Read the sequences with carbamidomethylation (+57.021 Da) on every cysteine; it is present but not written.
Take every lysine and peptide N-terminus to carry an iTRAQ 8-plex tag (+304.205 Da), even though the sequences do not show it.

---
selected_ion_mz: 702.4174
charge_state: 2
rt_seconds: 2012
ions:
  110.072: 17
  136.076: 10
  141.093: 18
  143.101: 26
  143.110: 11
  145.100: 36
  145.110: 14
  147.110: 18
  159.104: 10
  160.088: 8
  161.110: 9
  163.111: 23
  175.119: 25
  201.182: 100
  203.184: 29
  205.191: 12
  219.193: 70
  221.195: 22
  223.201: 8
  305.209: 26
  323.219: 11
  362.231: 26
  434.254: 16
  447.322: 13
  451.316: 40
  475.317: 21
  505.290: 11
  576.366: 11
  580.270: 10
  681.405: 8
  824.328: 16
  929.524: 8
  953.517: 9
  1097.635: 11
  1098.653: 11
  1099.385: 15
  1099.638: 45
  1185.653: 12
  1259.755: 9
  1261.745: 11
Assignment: GLTFTEK
P(correct): 0.99
Modifications: only the fixed ones; Share of listed intensity explained: 20%; Backbone bonds with an ion: 5 of 6; Measured neutral mass: 1402.820 Da; Residues whose order the peaks leave open: T5-E6
Ion assignments: 451.32 -> y1 | 681.41 -> y3 | 929.52 -> y5 | 362.23 -> b1 | 475.32 -> b2 | 576.37 -> b3 | 953.52 -> b6 | 447.32 -> a2 | 305.21 -> whole tag

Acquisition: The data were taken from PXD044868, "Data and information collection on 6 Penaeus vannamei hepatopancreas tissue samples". Sample species: Penaeus vannamei. The sample: material: hepatopancreas; treatment: white spot syndrome virus infection; time: 12 h post infection. Digestion enzyme: trypsin. Mass spectrometer: Q Exactive HF.